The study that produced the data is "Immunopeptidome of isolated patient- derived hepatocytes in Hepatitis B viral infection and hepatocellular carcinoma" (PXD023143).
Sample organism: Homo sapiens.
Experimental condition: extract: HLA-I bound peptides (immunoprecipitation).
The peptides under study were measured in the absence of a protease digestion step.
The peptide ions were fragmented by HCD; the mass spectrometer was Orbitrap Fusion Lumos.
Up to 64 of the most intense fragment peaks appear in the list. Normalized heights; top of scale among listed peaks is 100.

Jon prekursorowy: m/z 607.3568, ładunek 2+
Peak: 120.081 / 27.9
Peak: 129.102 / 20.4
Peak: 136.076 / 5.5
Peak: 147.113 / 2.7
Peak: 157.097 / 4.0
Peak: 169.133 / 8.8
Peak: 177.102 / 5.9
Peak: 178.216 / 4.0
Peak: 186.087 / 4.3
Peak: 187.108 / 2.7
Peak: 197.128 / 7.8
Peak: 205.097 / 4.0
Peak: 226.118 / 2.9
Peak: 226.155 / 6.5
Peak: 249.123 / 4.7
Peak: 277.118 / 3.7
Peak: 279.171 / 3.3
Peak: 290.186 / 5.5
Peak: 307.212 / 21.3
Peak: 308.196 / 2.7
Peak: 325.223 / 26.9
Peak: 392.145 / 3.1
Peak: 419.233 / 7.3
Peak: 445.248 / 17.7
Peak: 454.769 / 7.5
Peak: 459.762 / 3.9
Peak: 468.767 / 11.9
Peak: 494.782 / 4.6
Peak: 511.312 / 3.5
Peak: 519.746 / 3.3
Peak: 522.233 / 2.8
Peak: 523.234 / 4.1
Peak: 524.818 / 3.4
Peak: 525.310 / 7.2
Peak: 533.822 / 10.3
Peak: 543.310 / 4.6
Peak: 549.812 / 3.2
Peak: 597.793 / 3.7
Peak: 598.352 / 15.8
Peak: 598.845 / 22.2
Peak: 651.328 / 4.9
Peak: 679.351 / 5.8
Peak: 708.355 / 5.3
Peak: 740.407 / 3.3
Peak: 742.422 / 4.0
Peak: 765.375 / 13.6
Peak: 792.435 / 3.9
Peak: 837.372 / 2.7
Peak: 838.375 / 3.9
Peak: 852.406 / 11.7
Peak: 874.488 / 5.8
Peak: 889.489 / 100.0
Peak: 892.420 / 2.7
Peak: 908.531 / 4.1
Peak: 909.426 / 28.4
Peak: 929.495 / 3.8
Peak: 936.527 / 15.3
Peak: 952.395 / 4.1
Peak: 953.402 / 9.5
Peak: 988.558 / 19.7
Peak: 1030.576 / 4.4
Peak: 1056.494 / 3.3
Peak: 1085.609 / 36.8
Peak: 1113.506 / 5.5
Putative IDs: {"KPVPLNSGVRF": 0.99}
Formula: C56H92N16O14 | Matched intensity: 58% | Cleavages seen: 6 of 10 | From protein: N-myc-interactor (NMI, Q13287) | Protein's organism: Homo sapiens | Residues whose order the peaks leave open: N6-R10
Identified fragments: 120.081 Imm-F | 129.102 int(GV-CO) | 157.097 int(GV) | 169.133 int(PV-CO) | 197.128 int(PV) | 226.155 b2 | 307.212 b3-H2O | 308.196 b3-NH3 | 325.223 b3 | 445.248 y8++ | 494.782 y9++ | 524.818 b10++ | 543.310 y10++ | 598.352 p-H2O++ | 598.845 p-NH3++ | 679.351 y6 | 792.435 y7 | 889.489 y8 | 988.558 y9 | 1085.609 y10